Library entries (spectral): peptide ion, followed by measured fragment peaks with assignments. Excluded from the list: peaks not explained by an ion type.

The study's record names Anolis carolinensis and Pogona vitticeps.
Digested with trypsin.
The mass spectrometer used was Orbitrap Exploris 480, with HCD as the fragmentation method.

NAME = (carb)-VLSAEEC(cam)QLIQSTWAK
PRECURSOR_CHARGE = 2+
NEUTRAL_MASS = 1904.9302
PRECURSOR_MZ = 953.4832
peak_mz;INTENSITY %;Ion
115.087;11;a1
129.103;100;y1-H2O
130.087;7;y1-NH3
143.082;16;b1
147.114;13;y1
159.093;26;imm. W
201.124;11;y2-NH3
218.151;8;y2
256.167;14;b2
325.189;14;b3-H2O
396.226;13;b4-H2O
404.230;7;y3
592.311;14;y5
703.352;10;y6-NH3
720.365;15;y6
833.456;12;y7
1216.614;14;y10-H2O
1234.624;8;y10
1363.685;8;y11
Est. probability: 85%